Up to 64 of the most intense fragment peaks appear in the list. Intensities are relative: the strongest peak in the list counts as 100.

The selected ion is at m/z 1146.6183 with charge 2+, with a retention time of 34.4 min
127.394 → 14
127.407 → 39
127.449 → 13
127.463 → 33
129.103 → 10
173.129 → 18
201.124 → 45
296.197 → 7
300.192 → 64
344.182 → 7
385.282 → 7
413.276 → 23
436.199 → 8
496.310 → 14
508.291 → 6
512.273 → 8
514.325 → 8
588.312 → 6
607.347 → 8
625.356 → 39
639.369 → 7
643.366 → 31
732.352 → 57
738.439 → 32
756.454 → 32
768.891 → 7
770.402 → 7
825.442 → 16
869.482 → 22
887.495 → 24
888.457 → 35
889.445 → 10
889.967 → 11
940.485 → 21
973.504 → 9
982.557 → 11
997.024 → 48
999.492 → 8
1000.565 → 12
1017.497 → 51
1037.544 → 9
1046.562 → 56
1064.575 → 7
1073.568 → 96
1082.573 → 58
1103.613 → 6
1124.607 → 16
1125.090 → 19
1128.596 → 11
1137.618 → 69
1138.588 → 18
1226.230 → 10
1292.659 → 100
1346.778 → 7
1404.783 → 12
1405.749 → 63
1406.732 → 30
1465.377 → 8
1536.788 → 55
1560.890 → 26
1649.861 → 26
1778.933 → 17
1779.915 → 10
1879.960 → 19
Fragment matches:
y4 436.20
y8 732.35
y9 888.46
y10 1017.50
y12 1292.66
y13 1405.75
y14 1536.79
y14++ 768.89
y15 1649.86
y15++ 825.44
y16 1778.93
y16++ 889.97
y17 1879.96
y17++ 940.49
y18++ 997.02
y19++ 1046.56
b2 201.12
b3 300.19
b4 413.28
b5 514.33
b6 643.37
b7 756.45
b8 887.50
b9 1000.57
b12 1404.78
b13 1560.89
b20++ 1073.57
y1-H2O 129.10
y10-H2O 999.49
y19-H2O++ 1037.54
b5-H2O 496.31
b6-H2O 625.36
b7-H2O 738.44
b8-H2O 869.48
b9-H2O 982.56
b20-H2O++ 1064.58
a2 173.13
a4 385.28
prec-H2O++ 1137.62
int LTE 344.18
ID: TVVLTELMIFKERPGAASSDK, near certain, 99%
Formula: C101H170N26O32S; Monoisotopic mass: 2291.2195 Da; Precursor mass error: +1.1 ppm; From protein: Uncharacterized protein (Amuc_0174, B2ULX4); Observed mass: 2291.222 Da

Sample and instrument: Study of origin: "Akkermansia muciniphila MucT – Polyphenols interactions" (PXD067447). The sample was prepared from Akkermansia muciniphila ATCC BAA-835. Experimental condition: strain: MucT (ATCC BAA-835); material: cells; medium: basal medium; treatment: vehicle control; time: 12 h. Protein cleavage by trypsin. Fragmentation was carried out by HCD, with Orbitrap Exploris 480 as the instrument.